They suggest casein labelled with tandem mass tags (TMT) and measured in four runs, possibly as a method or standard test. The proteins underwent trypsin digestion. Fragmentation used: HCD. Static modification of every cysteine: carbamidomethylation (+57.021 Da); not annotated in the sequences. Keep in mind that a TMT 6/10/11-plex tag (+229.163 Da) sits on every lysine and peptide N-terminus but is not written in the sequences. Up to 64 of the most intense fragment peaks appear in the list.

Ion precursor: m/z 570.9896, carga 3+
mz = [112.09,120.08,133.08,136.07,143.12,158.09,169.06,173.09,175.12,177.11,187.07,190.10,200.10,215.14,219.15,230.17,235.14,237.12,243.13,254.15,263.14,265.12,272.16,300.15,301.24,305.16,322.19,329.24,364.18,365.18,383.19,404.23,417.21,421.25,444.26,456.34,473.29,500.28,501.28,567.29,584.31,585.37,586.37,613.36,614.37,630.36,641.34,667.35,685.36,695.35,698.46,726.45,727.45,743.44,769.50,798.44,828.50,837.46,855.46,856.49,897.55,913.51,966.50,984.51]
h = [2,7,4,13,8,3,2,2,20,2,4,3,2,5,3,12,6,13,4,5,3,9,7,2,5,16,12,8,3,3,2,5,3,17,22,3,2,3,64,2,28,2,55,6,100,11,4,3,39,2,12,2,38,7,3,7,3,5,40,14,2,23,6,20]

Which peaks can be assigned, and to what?
175.12 = y1 +R, 322.19 = y2 +F, 421.25 = y3 +V, 584.31 = y4 +Y, 685.36 = y5 +T, 798.44 = y6 +L, 855.46 = y7 +G, 984.51 = y8 +E, 329.24 = b1 +V, 444.26 = b2 +D, 501.28 = b3 +G, 614.37 = b4 +L, 727.45 = b5 +L, 856.49 = b6 +E, 913.51 = b7 +G, 158.09 = y1-NH3, 305.16 = y2-NH3, 404.23 = y3-NH3, 567.29 = y4-NH3, 667.35 = y5-H2O, 837.46 = y7-H2O, 966.50 = y8-H2O, 301.24 = a1, 473.29 = a3, 586.37 = a4, 828.50 = a6, 169.06 = internal EG-H2O, 187.07 = internal EG, 215.14 = internal LT, 235.14 = internal YV-CO, 237.12 = internal TY-CO, 243.13 = internal LE, 254.15 = internal GLT-H2O, 263.14 = internal YV, 265.12 = internal TY, 272.16 = internal GLT, 300.15 = internal LEG, 364.18 = internal TYV, 112.09 = imm R-NH3, 120.08 = imm F, 136.07 = imm Y, 230.17 = whole tag

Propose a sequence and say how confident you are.
  VDGLLEGLTYVFR [very strong, 99%]

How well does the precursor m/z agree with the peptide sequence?
The m/z should be 570.9924 in theory, so the error is -5.0 ppm.